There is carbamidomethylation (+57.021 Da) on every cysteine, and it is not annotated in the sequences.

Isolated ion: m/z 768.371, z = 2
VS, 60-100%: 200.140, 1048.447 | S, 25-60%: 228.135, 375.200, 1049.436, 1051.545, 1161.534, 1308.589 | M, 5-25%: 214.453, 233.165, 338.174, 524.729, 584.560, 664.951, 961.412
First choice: NLFISCK[Lactyl]SSHDR
Certainty: tentative, 40%
Fragment assignments:
1048.447	y8
200.140	a2
375.200	b3
228.135	b2
1161.534	y9
1308.589	y10
961.412	y7
524.729	y8 2+

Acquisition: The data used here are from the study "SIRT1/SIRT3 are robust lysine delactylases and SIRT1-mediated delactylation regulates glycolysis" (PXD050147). Species sampled: Homo sapiens. Conditions of this sample: strain: HepG2; material: cells; health: hepatoblastoma; genotype: SIRT1 knockout; extract: lysine lactylation peptide enrichment (pan anti-Kla). Peptides were produced with trypsin as the protease. Acquisition details: instrument Q Exactive HF, fragmentation HCD.